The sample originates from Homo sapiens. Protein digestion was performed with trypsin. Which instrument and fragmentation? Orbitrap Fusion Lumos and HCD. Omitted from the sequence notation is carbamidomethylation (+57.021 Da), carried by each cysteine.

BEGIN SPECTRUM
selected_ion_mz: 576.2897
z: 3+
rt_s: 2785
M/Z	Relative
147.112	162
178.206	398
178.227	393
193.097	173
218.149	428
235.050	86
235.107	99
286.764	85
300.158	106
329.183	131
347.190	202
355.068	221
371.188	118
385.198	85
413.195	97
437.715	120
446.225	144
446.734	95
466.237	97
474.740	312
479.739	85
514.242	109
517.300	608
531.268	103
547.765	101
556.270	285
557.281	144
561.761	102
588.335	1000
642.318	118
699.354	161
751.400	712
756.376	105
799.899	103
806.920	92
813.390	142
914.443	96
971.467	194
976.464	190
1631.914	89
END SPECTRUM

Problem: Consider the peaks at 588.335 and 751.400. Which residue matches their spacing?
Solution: Gap: 163.065 | Match: tyrosine (Y) | Residue mass: 163.063

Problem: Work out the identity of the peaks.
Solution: 147.112 -> y1; 218.149 -> y2; 235.107 -> int. YA; 329.183 -> y3-18; 347.190 -> y3; 385.198 -> a4; 413.195 -> b4; 479.739 -> b8-18^2; 514.242 -> b5; 517.300 -> y5; 557.281 -> y14^3; 561.761 -> b9-17^2; 588.335 -> y6; 751.400 -> y7; 756.376 -> b6; 799.899 -> y13^2; 813.390 -> b7; 971.467 -> y9; 976.464 -> b8

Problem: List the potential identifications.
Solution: GAFHTK[+114.0429]GYYAAVEAK [0.99]